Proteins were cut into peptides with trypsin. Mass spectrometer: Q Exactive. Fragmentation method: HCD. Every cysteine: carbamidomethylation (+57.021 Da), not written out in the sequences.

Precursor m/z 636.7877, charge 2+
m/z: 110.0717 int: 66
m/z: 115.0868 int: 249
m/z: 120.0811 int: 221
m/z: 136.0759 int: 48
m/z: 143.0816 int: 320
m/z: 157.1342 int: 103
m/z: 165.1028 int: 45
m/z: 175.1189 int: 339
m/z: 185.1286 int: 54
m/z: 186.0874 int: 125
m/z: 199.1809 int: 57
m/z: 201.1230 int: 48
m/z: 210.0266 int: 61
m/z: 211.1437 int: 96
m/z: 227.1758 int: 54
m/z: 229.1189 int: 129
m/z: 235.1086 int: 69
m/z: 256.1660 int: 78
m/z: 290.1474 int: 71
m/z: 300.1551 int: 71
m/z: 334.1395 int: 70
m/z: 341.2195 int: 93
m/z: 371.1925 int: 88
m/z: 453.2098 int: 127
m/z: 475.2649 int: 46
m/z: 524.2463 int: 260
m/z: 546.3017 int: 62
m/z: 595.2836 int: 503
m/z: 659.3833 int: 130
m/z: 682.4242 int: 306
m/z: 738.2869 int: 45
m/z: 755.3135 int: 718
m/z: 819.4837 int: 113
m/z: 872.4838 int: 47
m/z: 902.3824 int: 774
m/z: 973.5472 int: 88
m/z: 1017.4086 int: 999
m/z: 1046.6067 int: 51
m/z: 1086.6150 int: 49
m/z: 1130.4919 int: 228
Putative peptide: AALDFCAAYDR (confidence 99%)
Modified residues: only the fixed ones
Monoisotopic mass: 1271.5605 Da
Share of listed intensity explained: 78%
Cleavages seen: 9 of 10
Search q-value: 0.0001
Precursor neutral mass: 1271.561 Da
Order not fixed by the main ion series: none
Interpreted peaks: 115.09 = a2, 120.08 = F immonium, 136.08 = Y immonium, 143.08 = b2, 157.13 = int. AL-CO, 175.12 = y1, 185.13 = int. AL, 201.12 = int. LD-CO, 229.12 = int. LD, 235.11 = int. AY, 256.17 = b3, 290.15 = y2, 300.16 = int. ALD, 371.19 = b4, 453.21 = y3, 524.25 = y4, 595.28 = y5, 738.29 = y6-NH3, 755.31 = y6, 902.38 = y7, 1017.41 = y8, 1130.49 = y9